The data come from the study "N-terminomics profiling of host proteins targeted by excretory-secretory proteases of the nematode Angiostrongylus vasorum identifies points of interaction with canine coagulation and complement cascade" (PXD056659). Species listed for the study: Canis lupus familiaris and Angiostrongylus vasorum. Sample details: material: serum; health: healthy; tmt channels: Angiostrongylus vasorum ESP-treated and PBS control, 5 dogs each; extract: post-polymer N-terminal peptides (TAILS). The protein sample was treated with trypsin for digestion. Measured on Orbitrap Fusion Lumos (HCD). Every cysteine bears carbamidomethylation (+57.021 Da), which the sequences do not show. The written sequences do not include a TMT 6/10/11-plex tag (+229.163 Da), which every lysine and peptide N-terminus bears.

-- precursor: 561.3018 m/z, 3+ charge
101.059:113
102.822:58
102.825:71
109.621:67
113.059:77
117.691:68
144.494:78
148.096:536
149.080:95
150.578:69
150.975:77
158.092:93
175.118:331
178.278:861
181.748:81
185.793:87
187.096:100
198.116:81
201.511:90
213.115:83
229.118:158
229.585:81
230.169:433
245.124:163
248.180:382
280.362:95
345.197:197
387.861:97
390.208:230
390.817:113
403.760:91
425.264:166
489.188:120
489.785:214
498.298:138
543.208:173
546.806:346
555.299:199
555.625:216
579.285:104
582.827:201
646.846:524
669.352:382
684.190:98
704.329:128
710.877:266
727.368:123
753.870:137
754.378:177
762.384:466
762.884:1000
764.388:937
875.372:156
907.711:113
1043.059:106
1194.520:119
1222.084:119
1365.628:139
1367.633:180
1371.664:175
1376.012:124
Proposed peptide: DFKENAEQSR
Estimated probability: 0.99
Precursor mass error: -0.1 ppm
Explained intensity: 32%
Bond coverage: 7 of 9
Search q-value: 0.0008
Observed mass: 1680.884 Da
What each peak is:
101.059:113 ?
102.822:58 ?
102.825:71 ?
109.621:67 ?
113.059:77 ?
117.691:68 ?
144.494:78 ?
148.096:536 ?
149.080:95 ?
150.578:69 ?
150.975:77 ?
158.092:93 y1-NH3
175.118:331 y1
178.278:861 ?
181.748:81 ?
185.793:87 ?
187.096:100 y3-NH3 2+
198.116:81 ?
201.511:90 ?
213.115:83 ?
229.118:158 ?
229.585:81 ?
230.169:433 cleaved tag
245.124:163 y2-NH3
248.180:382 ?
280.362:95 ?
345.197:197 b1
387.861:97 ?
390.208:230 y3
390.817:113 ?
403.760:91 ?
425.264:166 b3 2+
489.188:120 ?
489.785:214 b4 2+
498.298:138 ?
543.208:173 ?
546.806:346 b5 2+
555.299:199 prec-H2O 3+
555.625:216 prec-NH3 3+
579.285:104 ?
582.827:201 ?
646.846:524 b7 2+
669.352:382 y9 2+
684.190:98 ?
704.329:128 y6
710.877:266 b8 2+
727.368:123 ?
753.870:137 ?
754.378:177 ?
762.384:466 ?
762.884:1000 ?
764.388:937 ?
875.372:156 ?
907.711:113 ?
1043.059:106 ?
1194.520:119 ?
1222.084:119 ?
1365.628:139 ?
1367.633:180 ?
1371.664:175 ?
1376.012:124 ?